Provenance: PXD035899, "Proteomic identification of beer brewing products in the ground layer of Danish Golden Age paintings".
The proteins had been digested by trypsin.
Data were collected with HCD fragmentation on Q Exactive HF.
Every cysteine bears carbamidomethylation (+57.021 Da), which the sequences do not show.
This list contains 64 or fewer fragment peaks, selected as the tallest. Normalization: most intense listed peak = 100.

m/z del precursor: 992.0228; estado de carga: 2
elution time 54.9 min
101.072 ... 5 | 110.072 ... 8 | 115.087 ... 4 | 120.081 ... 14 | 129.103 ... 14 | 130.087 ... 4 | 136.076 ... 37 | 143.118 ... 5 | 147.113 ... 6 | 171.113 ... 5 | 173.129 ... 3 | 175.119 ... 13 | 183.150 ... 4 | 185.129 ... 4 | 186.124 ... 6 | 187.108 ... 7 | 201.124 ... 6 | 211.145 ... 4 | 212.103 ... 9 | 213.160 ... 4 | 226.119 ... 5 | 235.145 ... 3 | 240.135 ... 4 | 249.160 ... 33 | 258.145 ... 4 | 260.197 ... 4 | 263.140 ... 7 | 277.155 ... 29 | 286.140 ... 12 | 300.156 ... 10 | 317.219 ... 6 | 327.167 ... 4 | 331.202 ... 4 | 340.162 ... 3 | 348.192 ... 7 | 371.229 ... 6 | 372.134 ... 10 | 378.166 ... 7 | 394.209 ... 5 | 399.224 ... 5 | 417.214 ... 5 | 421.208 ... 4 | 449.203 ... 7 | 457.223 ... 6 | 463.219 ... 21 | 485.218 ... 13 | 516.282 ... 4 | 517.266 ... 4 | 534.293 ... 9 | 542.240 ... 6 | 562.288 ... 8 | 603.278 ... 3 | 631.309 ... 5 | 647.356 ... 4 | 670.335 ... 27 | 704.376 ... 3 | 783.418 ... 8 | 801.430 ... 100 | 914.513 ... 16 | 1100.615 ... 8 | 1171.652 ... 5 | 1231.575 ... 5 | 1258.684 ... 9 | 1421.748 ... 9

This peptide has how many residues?
A total of 19 residues.

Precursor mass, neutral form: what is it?
The neutral mass is 1982.031 Da, from (m/z − 1.00728) × 2.

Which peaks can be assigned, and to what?
260.20 -> y2, 317.22 -> y3, 647.36 -> y6, 704.38 -> y7, 801.43 -> y8, 914.51 -> y9, 1100.62 -> y11, 1171.65 -> y12, 1258.68 -> y13, 1421.75 -> y14, 277.16 -> b2, 348.19 -> b3, 463.22 -> b4, 562.29 -> b5, 249.16 -> a2, 534.29 -> a5, 143.12 -> int LG-CO, 171.11 -> int LG, 183.15 -> int IP-CO, 185.13 -> int LA, 186.12 -> int GK, 187.11 -> int SV, 211.15 -> int IP, 212.10 -> int PGG, 213.16 -> int VI, 235.15 -> int VY-CO, 240.14 -> int ASV-H2O, 258.15 -> int ASV, 263.14 -> int VY, 286.14 -> int ADV, 300.16 -> int LAD, 371.23 -> int ASVI, 372.13 -> int PGGC, 378.17 -> int DVY, 399.22 -> int LADV, 421.21 -> int VYSA, 449.20 -> int ADVY, 485.22 -> int PGGCL, 542.24 -> int PGGCLG, 136.08 -> Imm-Y

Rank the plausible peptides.
YLADVYSASVIPGGCLGKL (99%)

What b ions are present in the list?
b2, b3, b4 and b5.

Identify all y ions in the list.
y2, y3, y6, y7, y8, y9, y11, y12, y13 and y14.

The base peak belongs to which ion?
m/z 801.430 is assigned as y8, that is, the last 8 residues (PGGCLGKL), charge 1+.